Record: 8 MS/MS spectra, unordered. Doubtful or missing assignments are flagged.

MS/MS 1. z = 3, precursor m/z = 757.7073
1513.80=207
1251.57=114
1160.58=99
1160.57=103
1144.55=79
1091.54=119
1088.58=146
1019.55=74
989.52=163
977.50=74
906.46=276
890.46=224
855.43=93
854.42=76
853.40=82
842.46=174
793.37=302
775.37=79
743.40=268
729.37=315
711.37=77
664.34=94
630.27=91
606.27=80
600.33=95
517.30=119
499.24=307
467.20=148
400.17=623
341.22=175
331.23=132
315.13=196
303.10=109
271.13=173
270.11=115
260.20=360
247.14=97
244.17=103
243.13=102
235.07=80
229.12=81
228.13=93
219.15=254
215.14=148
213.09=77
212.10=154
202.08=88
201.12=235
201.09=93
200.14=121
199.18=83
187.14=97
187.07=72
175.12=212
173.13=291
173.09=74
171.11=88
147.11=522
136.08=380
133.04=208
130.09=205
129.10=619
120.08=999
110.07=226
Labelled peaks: {"immonium F": 120.08, "y1-H2O": 129.10, "y1-NH3": 130.09, "immonium C(cam)": 133.04, "y1": 147.11, "y2": 260.20, "y3": 331.23, "y5": 517.30, "y6-CH4SO": 600.33, "y6": 664.34, "y7-CH4SO": 729.37, "b7": 743.40, "y7-H2O": 775.37, "y7": 793.37, "y8-CH4SO": 842.46, "b8": 890.46, "y8": 906.46, "b9": 977.50, "y9": 1019.55, "b10": 1091.54, "b11": 1251.57}
ID: KLGEDTVFSNC[Carbamidomethyl]LIEM[Oxidation]GEALK selected as M+1, near certain

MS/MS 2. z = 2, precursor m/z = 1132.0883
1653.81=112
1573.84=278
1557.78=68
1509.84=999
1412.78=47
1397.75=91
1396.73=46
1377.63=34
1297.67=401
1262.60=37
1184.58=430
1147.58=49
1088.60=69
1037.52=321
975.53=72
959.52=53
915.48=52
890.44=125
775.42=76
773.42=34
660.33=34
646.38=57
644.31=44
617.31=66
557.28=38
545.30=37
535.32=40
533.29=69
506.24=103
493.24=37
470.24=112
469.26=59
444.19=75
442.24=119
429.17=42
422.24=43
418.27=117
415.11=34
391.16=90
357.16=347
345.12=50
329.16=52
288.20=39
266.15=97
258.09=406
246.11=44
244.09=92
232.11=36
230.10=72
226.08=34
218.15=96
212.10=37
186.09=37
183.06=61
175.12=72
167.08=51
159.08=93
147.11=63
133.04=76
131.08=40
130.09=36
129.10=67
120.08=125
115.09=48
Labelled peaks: {"immonium F": 120.08, "immonium C(cam)": 133.04, "y1": 175.12, "y2": 288.20, "y9-H2O(2+)": 617.31, "y15-NH3(2+)": 959.52, "y7": 975.53, "b12-H2O": 1397.75, "y12-H2O": 1573.84}
ID: TPETLEVLQEFKGC[Carbamidomethyl]WRIR selected as M+1, long shot; GQNEFLPPNILGYLSLPSM[Oxidation]R selected as M+1, long shot

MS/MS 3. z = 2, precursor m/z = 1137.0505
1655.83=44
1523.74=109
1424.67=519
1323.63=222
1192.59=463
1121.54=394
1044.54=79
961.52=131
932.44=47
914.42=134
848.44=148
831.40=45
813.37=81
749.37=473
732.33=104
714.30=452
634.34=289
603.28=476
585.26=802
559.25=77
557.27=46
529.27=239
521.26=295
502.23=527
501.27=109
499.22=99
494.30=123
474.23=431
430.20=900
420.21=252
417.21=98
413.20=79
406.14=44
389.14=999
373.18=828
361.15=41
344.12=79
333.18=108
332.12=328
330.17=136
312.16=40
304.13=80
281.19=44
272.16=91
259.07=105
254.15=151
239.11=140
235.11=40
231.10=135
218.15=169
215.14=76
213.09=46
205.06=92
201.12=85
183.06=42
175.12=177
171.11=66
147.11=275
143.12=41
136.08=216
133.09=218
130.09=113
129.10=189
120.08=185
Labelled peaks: {"y1-H2O": 129.10, "y1-NH3": 130.09, "immonium Y": 136.08, "int. GL-CO": 143.12, "y1": 147.11, "int. GL": 171.11, "int. VT": 201.12, "int. TE-H2O": 213.09, "int. LT": 215.14, "int. TE": 231.10, "int. GLT-H2O": 254.15, "int. GLT": 272.16, "int. TMA": 304.13, "int. TEV-H2O": 312.16, "int. TEV": 330.17, "b3-NH3": 332.12, "y3": 333.18, "b4-NH3": 389.14, "y4": 420.21, "b5-NH3": 502.23, "y5": 521.26, "b6-NH3": 603.28, "y6": 634.34, "y7": 749.37, "y8": 848.44, "y9": 961.52, "y10": 1121.54, "y11": 1192.59, "y12": 1323.63}
ID: QGYGLTEVTMAC[Carbamidomethyl]LVDLTSGEK selected as M+1, very likely

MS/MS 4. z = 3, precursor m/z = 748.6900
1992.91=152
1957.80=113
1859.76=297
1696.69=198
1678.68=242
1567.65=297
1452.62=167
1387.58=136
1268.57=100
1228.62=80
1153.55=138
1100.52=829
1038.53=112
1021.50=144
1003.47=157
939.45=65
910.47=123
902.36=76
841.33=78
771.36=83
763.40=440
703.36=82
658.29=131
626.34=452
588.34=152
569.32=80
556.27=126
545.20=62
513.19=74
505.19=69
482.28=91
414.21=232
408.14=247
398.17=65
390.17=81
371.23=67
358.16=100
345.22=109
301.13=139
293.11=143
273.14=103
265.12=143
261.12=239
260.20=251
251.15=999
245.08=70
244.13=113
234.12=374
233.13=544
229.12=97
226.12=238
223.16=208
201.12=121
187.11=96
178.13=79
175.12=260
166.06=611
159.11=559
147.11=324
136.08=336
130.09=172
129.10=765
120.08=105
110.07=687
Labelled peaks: {"immonium H": 110.07, "y1-H2O": 129.10, "y1-NH3": 130.09, "immonium Y": 136.08, "y1": 147.11, "a2": 223.16, "b2": 251.15, "y2": 260.20, "int. EDL": 358.16, "y3-H2O": 371.23, "int. PGNE": 398.17, "int. YED": 408.14, "b3": 414.21, "int. PGNED": 513.19, "int. HYED": 545.20, "y5": 588.34, "b5": 658.29, "y6": 703.36, "b6": 771.36, "y9": 1003.47, "y10": 1100.52, "y11": 1228.62, "y17": 1992.91}
ID: IHYEDLEDKPGNEDAQELK selected as M+1, near certain

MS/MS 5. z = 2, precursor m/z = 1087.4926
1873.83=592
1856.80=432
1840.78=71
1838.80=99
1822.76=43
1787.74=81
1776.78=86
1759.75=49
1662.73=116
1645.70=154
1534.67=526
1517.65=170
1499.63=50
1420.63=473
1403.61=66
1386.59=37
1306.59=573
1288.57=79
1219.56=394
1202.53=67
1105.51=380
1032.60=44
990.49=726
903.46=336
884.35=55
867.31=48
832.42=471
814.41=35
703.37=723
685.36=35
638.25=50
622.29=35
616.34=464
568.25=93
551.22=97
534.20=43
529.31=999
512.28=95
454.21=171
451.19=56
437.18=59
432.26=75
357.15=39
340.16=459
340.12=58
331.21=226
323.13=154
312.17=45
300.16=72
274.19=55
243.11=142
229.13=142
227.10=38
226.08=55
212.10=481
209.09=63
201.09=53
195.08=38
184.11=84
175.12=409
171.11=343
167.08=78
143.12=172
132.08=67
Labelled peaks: {"a2": 143.12, "b2": 171.11, "y1": 175.12, "int. PN-CO": 184.11, "int. AE": 201.09, "int. EP-H2O": 209.09, "int. PN": 212.10, "int. EP": 227.10, "int. NQ": 243.11, "y2": 274.19, "b3": 300.16, "y3": 331.21, "int. PNQ": 340.16, "int. NQN": 357.15, "y4": 432.26, "int. PNQN": 454.21, "y5-NH3": 512.28, "y5": 529.31, "int. PNQNN": 568.25, "y6": 616.34, "b6-NH3": 622.29, "y7-H2O": 685.36, "y7": 703.37, "y8": 832.42, "y9": 903.46, "y10": 990.49, "y11": 1105.51, "y12-NH3": 1202.53, "y12": 1219.56, "y13-H2O": 1288.57, "y13": 1306.59, "y14-NH3": 1403.61, "y14": 1420.63, "y15-NH3": 1517.65, "y15": 1534.67, "y16-NH3": 1645.70, "y16": 1662.73, "y17-NH3": 1759.75, "y17": 1776.78, "y18-NH3": 1856.80, "y18": 1873.83}
ID: VAEPNQNNSNDSAESSPTGVR selected as M+1, near certain

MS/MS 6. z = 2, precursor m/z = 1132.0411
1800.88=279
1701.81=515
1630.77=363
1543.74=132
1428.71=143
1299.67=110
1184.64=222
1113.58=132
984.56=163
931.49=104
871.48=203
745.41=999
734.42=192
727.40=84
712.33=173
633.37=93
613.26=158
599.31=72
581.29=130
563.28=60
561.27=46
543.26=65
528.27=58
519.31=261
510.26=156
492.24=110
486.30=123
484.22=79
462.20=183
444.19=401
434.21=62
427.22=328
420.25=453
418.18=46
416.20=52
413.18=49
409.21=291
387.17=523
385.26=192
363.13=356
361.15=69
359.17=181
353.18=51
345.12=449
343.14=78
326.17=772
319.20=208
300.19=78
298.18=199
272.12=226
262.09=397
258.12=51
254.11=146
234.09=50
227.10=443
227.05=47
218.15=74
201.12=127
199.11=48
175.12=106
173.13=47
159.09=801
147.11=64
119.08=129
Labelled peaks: {"y1": 175.12, "a2": 234.09, "b2": 262.09, "int. TVV": 300.19, "int. C[Carbamidomethyl]TV-H2O": 343.14, "b3-H2O": 345.12, "int. C[Carbamidomethyl]TV": 361.15, "b3": 363.13, "y3": 385.26, "a4": 434.21, "b4-H2O": 444.19, "b4": 462.20, "y4": 486.30, "b5-H2O": 543.26, "b5": 561.27, "y5": 633.37, "y6": 734.42, "y7": 871.48, "y8": 984.56, "y10": 1184.64, "y11": 1299.67, "y12": 1428.71, "y13": 1543.74, "y14": 1630.77, "y15": 1701.81, "y16": 1800.88}
ID: TC[Carbamidomethyl]TVVASDEDAELHTFTPLR selected as M+1, near certain

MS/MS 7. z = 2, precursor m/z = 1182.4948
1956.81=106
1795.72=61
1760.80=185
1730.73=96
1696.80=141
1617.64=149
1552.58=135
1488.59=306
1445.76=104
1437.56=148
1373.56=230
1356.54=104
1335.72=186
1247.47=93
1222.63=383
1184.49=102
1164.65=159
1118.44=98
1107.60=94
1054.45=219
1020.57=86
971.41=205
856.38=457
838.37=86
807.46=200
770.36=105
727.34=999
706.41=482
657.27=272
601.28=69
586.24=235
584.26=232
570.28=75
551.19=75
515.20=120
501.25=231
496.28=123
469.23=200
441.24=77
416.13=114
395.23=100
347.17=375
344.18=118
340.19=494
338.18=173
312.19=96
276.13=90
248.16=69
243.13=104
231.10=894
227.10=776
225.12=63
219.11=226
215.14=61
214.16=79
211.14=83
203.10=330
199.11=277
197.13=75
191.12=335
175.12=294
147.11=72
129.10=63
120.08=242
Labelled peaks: {"y1": 175.12, "a2": 203.10, "b2": 231.10, "y2": 338.18, "int. ELP": 340.19, "b3": 344.18, "b4": 441.24, "int. ELPE": 469.23, "y3": 501.25, "b5": 570.28, "int. PELED": 584.26, "y5": 727.34, "y6-H2O": 838.37, "y6": 856.38, "y7": 971.41, "y8-CH4SO": 1054.45, "y8": 1118.44, "y10-CH4SO": 1373.56, "y10": 1437.56, "y11-CH4SO": 1488.59, "y11": 1552.58, "y12-CH4SO": 1617.64, "y15-CH4SO": 1956.81}
ID: TELPELEDW[Trp->Kynurenin]EM[Oxidation]DEPEYYR, very likely

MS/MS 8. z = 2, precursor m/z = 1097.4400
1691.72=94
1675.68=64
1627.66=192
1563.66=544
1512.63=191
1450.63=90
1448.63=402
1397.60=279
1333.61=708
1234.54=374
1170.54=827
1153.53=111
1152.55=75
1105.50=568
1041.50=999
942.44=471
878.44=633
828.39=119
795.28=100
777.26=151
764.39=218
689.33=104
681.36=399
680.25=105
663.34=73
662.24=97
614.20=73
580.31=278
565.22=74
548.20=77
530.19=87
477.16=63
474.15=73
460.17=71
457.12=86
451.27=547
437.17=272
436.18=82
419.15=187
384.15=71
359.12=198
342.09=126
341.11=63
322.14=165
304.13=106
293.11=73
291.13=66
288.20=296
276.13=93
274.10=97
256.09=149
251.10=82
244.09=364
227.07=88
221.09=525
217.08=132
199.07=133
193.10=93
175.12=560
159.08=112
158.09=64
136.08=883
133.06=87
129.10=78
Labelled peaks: {"immonium Y": 136.08, "y1-NH3": 158.09, "int. GT": 159.08, "y1": 175.12, "a2": 193.10, "int. TD-H2O": 199.07, "int. TD": 217.08, "b2": 221.09, "int. DQ": 244.09, "int. GTD-H2O": 256.09, "int. GTD": 274.10, "y2": 288.20, "int. YE": 293.11, "b3-H2O": 304.13, "b3": 322.14, "int. DQD": 359.12, "b4-H2O": 419.15, "b4": 437.17, "y3": 451.27, "int. TDQD": 460.17, "int. DQDD": 474.15, "b5-NH3": 548.20, "b5": 565.22, "y4": 580.31, "b6-H2O": 662.24, "b6": 680.25, "y5": 681.36, "y6-CH4SO": 764.39, "b7-H2O": 777.26, "b7": 795.28, "y6": 828.39, "y7-CH4SO": 878.44, "y7": 942.44, "y8-CH4SO": 1041.50, "y8": 1105.50, "y9-CH4SO": 1170.54, "y9": 1234.54, "y10-CH4SO": 1333.61, "y10": 1397.60, "y11-CH4SO": 1448.63, "y11": 1512.63, "y12-CH4SO": 1563.66, "y12": 1627.66, "y13-CH4SO": 1691.72}
ID: YGTDQDDYEYNM[Oxidation]TEYLR selected as M+2, near certain

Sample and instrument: The study covers Spodoptera frugiperda and Trichoplusia ni. Proteolysis was carried out with trypsin. The peak lists were processed by MaxQuant, which moves fragments of known charge to their 1+ m/z.